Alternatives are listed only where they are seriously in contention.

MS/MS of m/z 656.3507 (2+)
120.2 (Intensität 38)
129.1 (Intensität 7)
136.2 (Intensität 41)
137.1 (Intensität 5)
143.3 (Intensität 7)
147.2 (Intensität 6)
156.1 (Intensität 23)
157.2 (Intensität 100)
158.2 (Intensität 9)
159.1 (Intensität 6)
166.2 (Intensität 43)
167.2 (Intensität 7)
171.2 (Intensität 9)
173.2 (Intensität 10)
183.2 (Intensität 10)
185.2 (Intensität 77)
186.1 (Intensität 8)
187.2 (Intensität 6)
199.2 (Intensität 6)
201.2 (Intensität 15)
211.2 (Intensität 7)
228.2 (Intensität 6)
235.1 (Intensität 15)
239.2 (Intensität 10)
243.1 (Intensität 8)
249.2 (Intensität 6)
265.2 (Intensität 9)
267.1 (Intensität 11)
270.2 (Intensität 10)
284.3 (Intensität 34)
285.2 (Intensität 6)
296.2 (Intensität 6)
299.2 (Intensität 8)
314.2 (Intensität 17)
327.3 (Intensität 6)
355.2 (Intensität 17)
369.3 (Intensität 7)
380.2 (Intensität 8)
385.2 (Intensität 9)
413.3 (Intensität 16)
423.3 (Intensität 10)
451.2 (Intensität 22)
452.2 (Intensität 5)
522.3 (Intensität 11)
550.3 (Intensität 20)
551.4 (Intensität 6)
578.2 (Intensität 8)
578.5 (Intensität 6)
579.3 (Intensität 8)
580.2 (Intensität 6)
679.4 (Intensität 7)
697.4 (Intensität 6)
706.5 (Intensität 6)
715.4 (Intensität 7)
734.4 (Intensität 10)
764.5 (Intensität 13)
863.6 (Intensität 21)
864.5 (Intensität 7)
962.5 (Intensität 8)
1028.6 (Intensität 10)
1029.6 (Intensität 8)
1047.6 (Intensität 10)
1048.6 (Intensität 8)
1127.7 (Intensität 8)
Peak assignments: {"157.2": "a2", "185.2": "b2", "166.2": "y1", "120.2": "imm F", "284.3": "b3", "355.2": "b4", "1047.6": "b10", "1028.6": "y9", "734.4": "b7", "265.2": "y2", "1048.6": "b10 iso1", "1029.6": "y9 iso1", "1127.7": "y10", "579.3": "b6-H2O", "715.4": "y6", "697.4": "y6-H2O", "578.5": "y5", "706.5": "a7", "327.3": "a4"}
Peptide candidates:
* AIVAIEHPSEVF, very strong
Molecular formula: C61H94N14O18 | Theoretical neutral mass: 1310.6871 Da | Mass error: -0.2 ppm | Intensity explained: 47% | Bond coverage: 7 of 11 | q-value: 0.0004 | From protein: Small ribosomal subunit protein uS2 (410486, A0A7M7IVZ1) | Position in protein: 64-75 | Precursor neutral mass: 1310.687 Da | Peptide ends: one end was not made by the enzyme | Residues the ladder does not order: A1-I2, I5-E6, P8-E10

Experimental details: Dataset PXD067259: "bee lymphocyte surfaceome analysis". The material is from Apis mellifera. The study maps the cell surface proteome (surfaceome) of honey bee hemocytes to catalogue proteins that mediate immune cell interactions. Hemocytes were shaved with trypsin to release surface peptides, which were analysed by shotgun proteomics alongside transcriptomics. Sample conditions: material: hemocytes; extract: cell-surface tryptic shaving peptides. Protease for the digest: trypsin. Measured on Orbitrap Exploris 240 (HCD). Low-resolution MS/MS; allow 0.5 m/z on fragment masses.